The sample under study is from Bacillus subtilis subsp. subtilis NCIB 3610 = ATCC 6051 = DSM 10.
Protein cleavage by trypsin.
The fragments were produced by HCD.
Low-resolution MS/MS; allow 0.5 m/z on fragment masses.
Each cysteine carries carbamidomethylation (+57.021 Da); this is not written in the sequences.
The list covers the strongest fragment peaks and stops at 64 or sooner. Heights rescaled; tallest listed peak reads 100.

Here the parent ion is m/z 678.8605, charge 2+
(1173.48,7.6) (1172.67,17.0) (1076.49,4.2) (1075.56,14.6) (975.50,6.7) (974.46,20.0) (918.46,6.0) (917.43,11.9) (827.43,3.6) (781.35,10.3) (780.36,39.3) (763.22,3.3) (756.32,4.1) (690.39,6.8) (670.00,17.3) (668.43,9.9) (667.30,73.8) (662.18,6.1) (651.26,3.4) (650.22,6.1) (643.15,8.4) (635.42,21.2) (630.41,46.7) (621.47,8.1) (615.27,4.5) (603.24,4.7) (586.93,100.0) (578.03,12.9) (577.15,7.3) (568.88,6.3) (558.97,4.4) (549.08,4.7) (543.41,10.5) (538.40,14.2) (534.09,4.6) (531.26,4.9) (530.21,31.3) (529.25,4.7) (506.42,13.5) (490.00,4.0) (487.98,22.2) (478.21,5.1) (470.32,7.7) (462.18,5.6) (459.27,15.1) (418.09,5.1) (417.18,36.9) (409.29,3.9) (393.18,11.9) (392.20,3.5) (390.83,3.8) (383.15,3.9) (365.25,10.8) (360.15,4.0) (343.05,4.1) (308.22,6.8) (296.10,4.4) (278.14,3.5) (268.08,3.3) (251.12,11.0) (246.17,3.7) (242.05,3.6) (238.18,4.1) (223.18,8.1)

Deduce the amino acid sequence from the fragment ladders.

The precursor sits at m/z 678.8605 with charge 2+, so the neutral mass is 1355.706 Da.

Take water plus a proton (19.018) as the start and read the y series from the C-terminus:
y2 246.17: +227.15 = a gap that may be A + R, or K/Q + V, or L/I + N (this step gives no order)
y3 360.15: +113.98 = N
y4 417.18: +57.03 = G
y5 530.21: +113.03 = L/I
y6 667.30: +137.09 = H
y7 780.36: +113.06 = L/I
y8 917.43: +137.07 = H
y9 974.46: +57.03 = G
y10 1075.56: +101.10 = T
y11 1172.67: +97.11 = P
Difference between MH+ and the last y ion: 184.04 = a gap that may be A + L/I, or P + S (this step gives no order)

b ions, from the N-terminus, starting at a proton (1.007):
b? 383.15: +382.14 = a gap of unknown composition
b? 577.15: +194.00 = a gap that may be G + H, or P + P (this step gives no order)
b? 690.39: +113.24 = L/I
b? 827.43: +137.04 = H

Together the steps give [184.04]PTGHLHLGN[227.15], with each open stretch written as its mass. Any L could be I.

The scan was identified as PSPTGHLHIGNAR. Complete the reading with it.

PS accounts for the 184.04 gap (calc. 184.085).
AR accounts for the 227.15 gap (calc. 227.138).
Its calculated mass is 1355.706 Da, and the precursor gives 1355.706.

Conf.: high, 99%
Peak annotations: 246.17 y2; 343.05 y3-NH3; 360.15 y3; 365.25 b4-H2O; 383.15 b4; 390.83 y7(2+); 417.18 y4; 418.09 y4 isotope; 459.27 y8(2+); 487.98 y9(2+); 530.21 y5; 531.26 y5 isotope; 538.40 y10(2+); 577.15 b6; 586.93 y11(2+); 621.47 y12-H2O(2+); 630.41 y12(2+); 650.22 y6-NH3; 651.26 y6-NH3 isotope; 667.30 y6; 668.43 y6 isotope; 670.00 parent-H2O(2+); 690.39 b7; 780.36 y7; 781.35 y7 isotope; 827.43 b8; 917.43 y8; 918.46 y8 isotope; 974.46 y9; 975.50 y9 isotope; 1075.56 y10; 1076.49 y10 isotope; 1172.67 y11; 1173.48 y11 isotope